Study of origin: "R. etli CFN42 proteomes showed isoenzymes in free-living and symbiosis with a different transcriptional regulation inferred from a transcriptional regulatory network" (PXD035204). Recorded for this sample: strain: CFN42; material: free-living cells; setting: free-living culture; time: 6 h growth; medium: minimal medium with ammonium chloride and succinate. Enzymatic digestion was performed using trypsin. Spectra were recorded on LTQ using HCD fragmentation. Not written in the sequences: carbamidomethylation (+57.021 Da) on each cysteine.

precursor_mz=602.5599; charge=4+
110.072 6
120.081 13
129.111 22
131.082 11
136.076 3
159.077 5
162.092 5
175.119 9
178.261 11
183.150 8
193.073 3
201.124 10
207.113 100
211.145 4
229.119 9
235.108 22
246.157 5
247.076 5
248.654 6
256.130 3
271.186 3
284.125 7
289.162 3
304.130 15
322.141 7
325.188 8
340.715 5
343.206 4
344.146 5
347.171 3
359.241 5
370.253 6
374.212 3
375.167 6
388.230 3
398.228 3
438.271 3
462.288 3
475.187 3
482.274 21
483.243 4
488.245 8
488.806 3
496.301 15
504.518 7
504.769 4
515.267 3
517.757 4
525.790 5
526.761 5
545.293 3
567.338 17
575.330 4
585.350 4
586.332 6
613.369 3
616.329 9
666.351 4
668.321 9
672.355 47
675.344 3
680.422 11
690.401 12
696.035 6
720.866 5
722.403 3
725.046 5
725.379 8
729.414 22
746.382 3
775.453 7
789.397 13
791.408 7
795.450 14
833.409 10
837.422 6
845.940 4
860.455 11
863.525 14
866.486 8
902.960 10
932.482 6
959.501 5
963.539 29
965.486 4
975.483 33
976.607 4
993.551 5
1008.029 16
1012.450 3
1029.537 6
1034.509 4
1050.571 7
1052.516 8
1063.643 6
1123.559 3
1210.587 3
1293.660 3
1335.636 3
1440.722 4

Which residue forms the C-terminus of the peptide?
R, that is, arginine.

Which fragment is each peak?
175.119 y1 +R | 246.157 y2 +A | 359.241 y3 +L | 496.301 y4 +H | 248.654 y4++ | 567.338 y5 +A | 680.422 y6 +L | 340.715 y6++ | 795.450 y7 +D | 398.228 y7++ | 866.486 y8 +A | 963.539 y9 +P | 482.274 y9++ | 1050.571 y10 +S | 525.790 y10++ | 1293.660 y12 +DQ | 1440.722 y13 +F | 720.866 y13++ | 789.397 y14++ +H | 845.940 y15++ +L | 902.960 y16++ +N | 959.501 y17++ +I | 1008.029 y18++ +P | 672.355 y18+++ | 696.035 y19+++ +A | 725.046 y20+++ +S | 235.108 b2 +SF | 322.141 b3 +S | 837.422 y15-NH3++ | 304.130 b3-H2O | 375.167 b4-H2O | 207.113 a2 | 131.082 int(SA-CO) | 159.077 int(SA) | 183.150 int(PI-CO) | 201.124 int(DL-CO) | 211.145 int(PI) | 229.119 int(DL) | 256.130 int(SAP) | 284.125 int(PAD) | 325.188 int(PIN) | 438.271 int(PINL) | 575.330 int(PINLH) | 722.403 int(PINLHF) | 110.072 imm(H) | 120.081 imm(F) | 725.379 y20+++ isotope

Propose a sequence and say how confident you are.
SFSAPINLHFDQSPADLAHLAR (99%)

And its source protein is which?
Aminopeptidase N (pepN, Q2KAN3), residues 544 to 565.

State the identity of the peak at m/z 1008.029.
m/z 1008.029 is due to y18++, that is, the last 18 residues (PINLHFDQSPADLAHLAR), charge 2+.

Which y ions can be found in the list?
y1, y2, y3, y4, y5, y6, y7, y8, y9, y10, y12, y13, y14, y15, y16, y17, y18, y19 and y20.

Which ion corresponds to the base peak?
The ion at m/z 207.113 is a2, corresponding to the first 2 residues (SF), charge 1+, minus CO.